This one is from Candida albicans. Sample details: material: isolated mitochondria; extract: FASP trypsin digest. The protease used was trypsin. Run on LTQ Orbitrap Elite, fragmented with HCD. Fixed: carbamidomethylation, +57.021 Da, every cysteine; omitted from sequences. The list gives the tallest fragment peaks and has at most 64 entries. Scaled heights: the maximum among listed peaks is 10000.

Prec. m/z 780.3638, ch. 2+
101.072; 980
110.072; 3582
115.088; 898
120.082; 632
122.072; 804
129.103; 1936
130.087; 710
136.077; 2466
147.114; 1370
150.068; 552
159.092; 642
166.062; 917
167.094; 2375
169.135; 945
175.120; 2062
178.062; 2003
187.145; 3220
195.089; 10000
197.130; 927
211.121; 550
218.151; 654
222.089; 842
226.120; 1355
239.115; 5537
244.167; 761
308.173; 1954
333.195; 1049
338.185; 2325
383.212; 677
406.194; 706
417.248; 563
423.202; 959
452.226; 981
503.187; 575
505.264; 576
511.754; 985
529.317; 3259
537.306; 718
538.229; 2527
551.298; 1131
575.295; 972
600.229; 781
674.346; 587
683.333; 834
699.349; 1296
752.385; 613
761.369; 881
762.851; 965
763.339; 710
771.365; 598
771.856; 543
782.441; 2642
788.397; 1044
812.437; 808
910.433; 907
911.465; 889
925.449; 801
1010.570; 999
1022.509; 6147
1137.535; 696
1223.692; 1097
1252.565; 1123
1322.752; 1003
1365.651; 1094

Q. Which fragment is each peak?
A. y1+ +R 175.120, y3+ +IE 417.248, y5+ +QE 674.346, y6+ +N 788.397, y7+ +H 925.449, y8+ +P 1022.509, y8++ 511.754, y9+ +D 1137.535, y10+ +D 1252.565, y11+ +L 1365.651, y11++ 683.333, b2+ +GH 195.089, b3+ +L 308.173, b4+ +D 423.202, b5+ +D 538.229, a2+ 167.094, precursor-H2O++ 771.365, precursor-NH3++ 771.856, Q immonium 101.072, H immonium 110.072

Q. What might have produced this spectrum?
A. GHLDDPHNQEIER [firm]

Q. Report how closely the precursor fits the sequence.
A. Calculated m/z: 780.3635; error: +0.4 ppm.

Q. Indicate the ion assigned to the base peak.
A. Peak m/z 195.089 -> b2+: the first 2 residues (GH), charge 1+.

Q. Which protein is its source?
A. Aconitate hydratase, mitochondrial (ACO1, P82611), residues 69 to 81.

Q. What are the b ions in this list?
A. b2, b3, b4 and b5.